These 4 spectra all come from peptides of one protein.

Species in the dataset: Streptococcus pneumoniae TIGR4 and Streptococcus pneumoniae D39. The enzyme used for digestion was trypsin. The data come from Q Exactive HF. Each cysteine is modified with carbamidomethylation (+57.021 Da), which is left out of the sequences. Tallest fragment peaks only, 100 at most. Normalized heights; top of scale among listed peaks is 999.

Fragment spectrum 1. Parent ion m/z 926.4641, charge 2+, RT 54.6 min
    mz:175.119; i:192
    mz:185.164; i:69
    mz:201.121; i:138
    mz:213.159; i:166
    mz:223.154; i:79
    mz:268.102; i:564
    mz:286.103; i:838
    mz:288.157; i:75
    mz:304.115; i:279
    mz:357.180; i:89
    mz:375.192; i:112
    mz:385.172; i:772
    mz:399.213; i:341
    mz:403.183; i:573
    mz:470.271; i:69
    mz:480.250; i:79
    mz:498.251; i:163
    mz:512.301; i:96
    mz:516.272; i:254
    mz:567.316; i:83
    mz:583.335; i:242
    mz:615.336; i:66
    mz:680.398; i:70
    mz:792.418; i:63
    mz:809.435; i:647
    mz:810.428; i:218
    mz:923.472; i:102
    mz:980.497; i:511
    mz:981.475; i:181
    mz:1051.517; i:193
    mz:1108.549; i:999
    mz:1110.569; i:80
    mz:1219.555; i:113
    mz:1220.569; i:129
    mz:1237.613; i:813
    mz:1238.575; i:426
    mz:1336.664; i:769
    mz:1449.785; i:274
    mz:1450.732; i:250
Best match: DSTVIVEGAGNPEAISHR
Confidence: firm
Peaks accounted for:
- y1, 175.119
- y3, 399.213
- y4, 512.301
- y5, 583.335
- y7, 809.435
- y8, 923.472
- y9, 980.497
- y10, 1051.517
- y11, 1108.549
- y12, 1237.613
- y13, 1336.664
- b3, 304.115
- b4, 403.183
- b5, 516.272
- b6, 615.336
- y12-NH3, 1220.569
- b3-H2O, 286.103
- b4-H2O, 385.172
- b5-H2O, 498.251
- a4, 375.192
- internal VI-CO, 185.164
- internal VI, 213.159
- internal STV, 288.157
- internal VEGA, 357.180

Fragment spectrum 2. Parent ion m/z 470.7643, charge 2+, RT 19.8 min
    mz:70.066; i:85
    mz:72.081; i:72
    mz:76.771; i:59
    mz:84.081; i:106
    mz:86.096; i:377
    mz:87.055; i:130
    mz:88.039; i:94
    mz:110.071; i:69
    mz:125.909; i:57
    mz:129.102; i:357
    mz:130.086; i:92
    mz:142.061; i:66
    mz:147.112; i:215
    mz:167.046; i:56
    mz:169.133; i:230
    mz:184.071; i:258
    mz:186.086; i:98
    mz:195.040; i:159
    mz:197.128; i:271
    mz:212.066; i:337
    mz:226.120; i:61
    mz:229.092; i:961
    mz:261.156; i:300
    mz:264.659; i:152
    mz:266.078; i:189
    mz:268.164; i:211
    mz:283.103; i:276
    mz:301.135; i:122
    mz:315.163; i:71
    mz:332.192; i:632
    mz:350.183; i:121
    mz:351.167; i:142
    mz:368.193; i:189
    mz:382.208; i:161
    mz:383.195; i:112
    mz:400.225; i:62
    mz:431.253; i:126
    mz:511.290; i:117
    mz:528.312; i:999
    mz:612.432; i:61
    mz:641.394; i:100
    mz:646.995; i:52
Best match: NNAIPVANK
Confidence: firm
Peaks accounted for:
- y1, 147.112
- y2, 261.156
- y3, 332.192
- y5, 528.312
- y5++, 264.659
- y6, 641.394
- b2, 229.092
- y1-H2O, 129.102
- y1-NH3, 130.086
- y3-NH3, 315.163
- y5-NH3, 511.290
- b2-NH3, 212.066
- b3-NH3, 283.103
- a1, 87.055
- internal PV-CO, 169.133
- internal NA, 186.086
- internal PV, 197.128
- internal PVA, 268.164
- internal PVAN, 382.208
- imm. P, 70.066
- imm. V, 72.081
- imm. K-NH3, 84.081
- imm. L/I, 86.096

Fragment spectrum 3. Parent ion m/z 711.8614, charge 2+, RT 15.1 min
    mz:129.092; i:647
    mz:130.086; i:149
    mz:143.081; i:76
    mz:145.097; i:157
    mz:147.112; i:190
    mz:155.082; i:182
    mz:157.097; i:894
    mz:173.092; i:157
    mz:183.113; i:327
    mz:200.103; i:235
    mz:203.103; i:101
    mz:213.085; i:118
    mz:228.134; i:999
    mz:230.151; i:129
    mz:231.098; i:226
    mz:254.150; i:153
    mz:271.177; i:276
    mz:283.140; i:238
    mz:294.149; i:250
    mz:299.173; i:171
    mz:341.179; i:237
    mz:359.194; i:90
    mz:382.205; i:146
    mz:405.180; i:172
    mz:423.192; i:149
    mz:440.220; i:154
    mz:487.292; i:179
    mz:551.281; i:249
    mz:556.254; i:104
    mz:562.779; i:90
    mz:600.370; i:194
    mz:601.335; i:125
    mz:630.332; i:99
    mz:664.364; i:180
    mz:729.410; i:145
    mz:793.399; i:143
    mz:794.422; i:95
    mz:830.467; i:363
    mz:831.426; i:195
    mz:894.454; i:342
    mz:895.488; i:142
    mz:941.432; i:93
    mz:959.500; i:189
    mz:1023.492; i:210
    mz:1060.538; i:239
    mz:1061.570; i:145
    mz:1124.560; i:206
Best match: VGAATETELKEM[+15.9949]K
Confidence: firm
Peaks accounted for:
- y1, 147.112
- y2, 294.149
- y3, 423.192
- y4, 551.281
- y5, 664.364
- y6, 793.399
- y7, 894.454
- y8, 1023.492
- y9, 1124.560
- y9++, 562.779
- b2, 157.097
- b3, 228.134
- b4, 299.173
- y1-NH3, 130.086
- y2-CH4SO, 230.151
- y3-CH4SO, 359.194
- y3-H2O, 405.180
- y5-CH4SO, 600.370
- y6-CH4SO, 729.410
- y7-CH4SO, 830.467
- y8-CH4SO, 959.500
- b5-H2O, 382.205
- a4, 271.177
- internal AA, 143.081
- internal AT-CO, 145.097
- internal AT-H2O, 155.082
- internal AT, 173.092
- internal GAA, 200.103
- internal TE-CO, 203.103
- internal TE-H2O, 213.085
- internal TE, 231.098

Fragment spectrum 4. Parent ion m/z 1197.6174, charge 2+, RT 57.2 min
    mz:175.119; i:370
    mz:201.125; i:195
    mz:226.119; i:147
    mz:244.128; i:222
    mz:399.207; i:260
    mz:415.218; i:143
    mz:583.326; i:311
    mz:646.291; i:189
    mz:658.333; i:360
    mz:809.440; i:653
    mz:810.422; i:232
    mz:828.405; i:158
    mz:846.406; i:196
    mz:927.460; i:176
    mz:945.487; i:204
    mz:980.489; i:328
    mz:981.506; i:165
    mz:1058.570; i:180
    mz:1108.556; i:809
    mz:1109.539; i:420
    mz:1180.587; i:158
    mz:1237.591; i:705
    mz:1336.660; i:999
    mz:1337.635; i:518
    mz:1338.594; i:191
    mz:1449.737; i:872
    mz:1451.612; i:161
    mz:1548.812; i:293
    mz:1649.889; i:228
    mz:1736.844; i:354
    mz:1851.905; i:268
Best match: VTVDKDSTVIVEGAGNPEAISHR
Confidence: firm
Peaks accounted for:
- y1, 175.119
- y3, 399.207
- y5, 583.326
- y7, 809.440
- y9, 980.489
- y11, 1108.556
- y12, 1237.591
- y13, 1336.660
- y14, 1449.737
- y15, 1548.812
- y16, 1649.889
- y18, 1851.905
- b2, 201.125
- b4, 415.218
- b6, 658.333
- b8, 846.406
- b9, 945.487
- b10, 1058.570
- y19-H2O++, 981.506
- b8-H2O, 828.405
- b9-H2O, 927.460
- internal DK, 244.128

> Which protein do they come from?
Chaperonin GroEL (groEL, Q04IQ3, Streptococcus pneumoniae).

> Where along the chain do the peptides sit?
NNAIPVANK (132-140), VTVDKDSTVIVEGAGNPEAISHR (321-343), DSTVIVEGAGNPEAISHR (326-343), VGAATETELKEMK (379-391).

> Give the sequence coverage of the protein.
Of 540 residues, they cover 45 (8%).